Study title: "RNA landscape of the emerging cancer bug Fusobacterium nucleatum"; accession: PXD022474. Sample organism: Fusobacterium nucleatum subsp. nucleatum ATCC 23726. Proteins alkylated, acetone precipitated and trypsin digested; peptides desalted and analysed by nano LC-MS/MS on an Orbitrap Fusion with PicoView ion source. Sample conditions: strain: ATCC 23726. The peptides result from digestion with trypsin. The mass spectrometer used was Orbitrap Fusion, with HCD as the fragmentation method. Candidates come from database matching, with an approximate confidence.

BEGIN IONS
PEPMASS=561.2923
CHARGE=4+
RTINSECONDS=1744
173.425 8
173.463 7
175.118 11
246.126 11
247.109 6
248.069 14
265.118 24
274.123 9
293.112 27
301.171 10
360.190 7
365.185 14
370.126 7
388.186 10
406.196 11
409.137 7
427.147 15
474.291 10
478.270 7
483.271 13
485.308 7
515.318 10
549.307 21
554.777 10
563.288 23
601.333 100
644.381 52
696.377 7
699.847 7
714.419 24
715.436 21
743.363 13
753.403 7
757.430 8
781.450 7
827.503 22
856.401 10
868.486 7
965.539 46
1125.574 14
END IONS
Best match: KLSSVEISC[Carbamidomethyl]IC[Carbamidomethyl]PSHGLIWR (0.99)
Share of listed intensity explained: 35% | Bond coverage: 10 of 18 | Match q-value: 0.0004 | Species: Fusobacterium nucleatum | Measured neutral mass: 2241.140 Da | Residues the ladder does not order: K1-V5, E6-I7, C9-I10, G15-L16, I17-W18
Peak assignments: 175.118 = y1; 474.291 = y3; 644.381 = y5; 781.450 = y6; 868.486 = y7; 965.539 = y8; 483.271 = y8++; 1125.574 = y9; 563.288 = y9++; 699.847 = y11++; 743.363 = y12++; 515.318 = b5; 554.777 = y9-NH3++
Another precursor seems to contribute: EYIIPSIER, charge 2, m/z 560.31; its peaks: 293.112 = b2; 406.196 = b3; 601.333 = y5; 714.419 = y6; 827.503 = y7